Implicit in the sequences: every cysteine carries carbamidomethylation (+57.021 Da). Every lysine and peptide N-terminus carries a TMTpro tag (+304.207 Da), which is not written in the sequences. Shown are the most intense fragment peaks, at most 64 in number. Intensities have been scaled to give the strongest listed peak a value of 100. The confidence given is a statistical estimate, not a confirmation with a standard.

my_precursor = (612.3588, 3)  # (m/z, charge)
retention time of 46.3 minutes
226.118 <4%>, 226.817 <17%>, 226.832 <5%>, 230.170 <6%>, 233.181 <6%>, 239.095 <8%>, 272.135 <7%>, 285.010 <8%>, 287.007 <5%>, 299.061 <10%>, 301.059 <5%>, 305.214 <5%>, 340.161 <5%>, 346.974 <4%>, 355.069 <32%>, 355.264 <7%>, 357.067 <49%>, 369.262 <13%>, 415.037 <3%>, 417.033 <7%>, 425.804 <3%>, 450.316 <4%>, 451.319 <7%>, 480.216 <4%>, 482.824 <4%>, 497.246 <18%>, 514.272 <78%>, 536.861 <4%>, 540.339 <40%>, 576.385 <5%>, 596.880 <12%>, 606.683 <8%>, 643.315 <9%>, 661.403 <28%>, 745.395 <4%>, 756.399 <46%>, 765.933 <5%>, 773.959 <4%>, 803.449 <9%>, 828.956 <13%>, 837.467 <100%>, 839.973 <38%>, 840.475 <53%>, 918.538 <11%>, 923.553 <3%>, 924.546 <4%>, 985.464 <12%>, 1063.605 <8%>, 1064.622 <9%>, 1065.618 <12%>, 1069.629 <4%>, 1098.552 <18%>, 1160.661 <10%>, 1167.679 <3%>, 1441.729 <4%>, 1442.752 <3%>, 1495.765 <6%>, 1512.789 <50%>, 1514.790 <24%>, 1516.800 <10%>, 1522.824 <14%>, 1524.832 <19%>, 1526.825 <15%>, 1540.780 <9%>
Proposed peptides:
1. KINDIEPQNR (very high)
Modified residues: only the fixed ones
Molecular formula: C67[13C]14H137N19[15N]4O24
Monoisotopic mass: 1834.0558 Da
Explained intensity: 33%
Backbone bonds with an ion: 7 of 9
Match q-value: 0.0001
Protein: ABC-type maltose transport, ATP binding protein (malK, Q6MNM2)
Position in protein: 66-75
Organism: Bdellovibrio bacteriovorus
Assigned peaks:
y2-NH3 272.135
cleaved tag 305.214
PQN internal 340.161
b1²⁺ 369.262
b2²⁺ 425.804
b3²⁺ 482.824
y4-NH3 497.246
y4 514.272
b4²⁺ 540.339
b5²⁺ 596.880
prec-NH3³⁺ 606.683
y5 643.315
b6²⁺ 661.403
y6 756.399
b8²⁺ 773.959
y8 985.464
y9 1098.552

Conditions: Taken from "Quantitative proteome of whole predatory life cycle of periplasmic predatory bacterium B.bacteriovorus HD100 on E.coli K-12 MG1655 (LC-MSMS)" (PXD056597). Taxon: Bdellovibrio bacteriovorus HD100. The sample: strain: HD100 and K-12 MG1655; material: cell pellet; genotype: wild type; medium: Ca/HEPES buffer. Proteins were subjected to digestion with trypsin. Which instrument? Orbitrap Fusion Lumos.